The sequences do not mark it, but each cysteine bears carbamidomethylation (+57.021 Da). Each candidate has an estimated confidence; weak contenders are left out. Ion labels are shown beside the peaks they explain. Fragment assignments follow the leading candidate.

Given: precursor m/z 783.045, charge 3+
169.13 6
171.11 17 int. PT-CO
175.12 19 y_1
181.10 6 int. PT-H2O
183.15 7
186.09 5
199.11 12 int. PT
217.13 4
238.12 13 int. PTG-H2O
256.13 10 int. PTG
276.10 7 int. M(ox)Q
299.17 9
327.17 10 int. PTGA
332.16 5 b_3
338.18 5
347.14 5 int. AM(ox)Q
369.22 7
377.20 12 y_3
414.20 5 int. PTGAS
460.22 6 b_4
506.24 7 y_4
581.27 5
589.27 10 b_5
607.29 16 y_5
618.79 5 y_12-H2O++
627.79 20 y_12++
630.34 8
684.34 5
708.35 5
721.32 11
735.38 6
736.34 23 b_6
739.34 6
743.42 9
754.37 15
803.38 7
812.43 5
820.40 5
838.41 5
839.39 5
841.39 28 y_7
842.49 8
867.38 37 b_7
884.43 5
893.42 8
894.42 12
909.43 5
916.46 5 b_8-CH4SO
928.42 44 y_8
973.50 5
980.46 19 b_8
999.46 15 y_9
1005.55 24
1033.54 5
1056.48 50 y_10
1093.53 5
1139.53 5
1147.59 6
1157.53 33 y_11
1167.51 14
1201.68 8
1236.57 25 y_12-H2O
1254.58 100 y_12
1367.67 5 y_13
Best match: LAM(ox)QEFMILPTGASSFTEAMR (99%)
Mods: oxidation on M3 | Calculated mass: 2346.1058 Da | Matched intensity: 70% | Cleavages seen: 16 of 20 | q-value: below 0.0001 | Protein match: Enolase (DPMN_159151, A0A9D4IQG2) | Position in protein: 163-183 | Species: Dreissena polymorpha | Precursor neutral mass: 2346.113 Da
Looks chimeric with: EHGLQGILGQNPVYVIFNPPR/3 at m/z 783.42, with 369.22 y_3 | 735.38 b_7 | 743.42 y_6 | 842.49 y_7 | 1005.55 y_8 | 1033.54 b_10 | 1147.59 b_11 | 1201.68 y_10

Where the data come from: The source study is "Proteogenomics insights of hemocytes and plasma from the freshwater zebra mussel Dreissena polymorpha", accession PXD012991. The sample material stems from Dreissena polymorpha. Protein cleavage by trypsin. Instrument of acquisition: Q Exactive.